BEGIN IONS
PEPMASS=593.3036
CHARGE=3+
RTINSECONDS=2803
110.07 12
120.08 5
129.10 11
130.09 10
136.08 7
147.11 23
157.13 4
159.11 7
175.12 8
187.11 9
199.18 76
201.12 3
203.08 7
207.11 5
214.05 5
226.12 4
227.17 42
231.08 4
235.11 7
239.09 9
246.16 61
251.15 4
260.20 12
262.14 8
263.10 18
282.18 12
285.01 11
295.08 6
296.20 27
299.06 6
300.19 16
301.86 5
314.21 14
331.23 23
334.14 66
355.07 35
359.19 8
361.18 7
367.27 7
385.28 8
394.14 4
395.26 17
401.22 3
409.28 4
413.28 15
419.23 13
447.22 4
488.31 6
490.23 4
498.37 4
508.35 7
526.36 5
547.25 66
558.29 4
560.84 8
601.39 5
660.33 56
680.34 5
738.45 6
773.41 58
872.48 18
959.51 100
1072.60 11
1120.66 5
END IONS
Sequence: M[+15.9949]M[+15.9949]YAEPATLHLLLDK
Estimated probability: 90%
Other possibilities: none found
Chemical formula: C79H128N18O24S2
Precursor mass error: +5.6 ppm
Share of listed intensity explained: 11%
Cleavages seen: 7 of 14
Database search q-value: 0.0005
Peak labels:
| m/z | ion |
|---|---|
| 147.11 | y1 |
| 110.07 | H immonium |
| 129.10 | y1-H2O |
| 130.09 | y1-NH3 |
| 262.14 | y2 |
| 560.84 | y10²⁺ |
| 136.08 | Y immonium |
| 738.45 | y6 |
| 488.31 | y4 |
| 295.08 | b2 |
| 1120.66 | y10 |
| 601.39 | y5 |
| 231.08 | b2-CH4SO |
| 394.14 | b3-CH4SO |

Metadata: Cleaved with trypsin. Acquisition details: instrument Q Exactive, fragmentation HCD.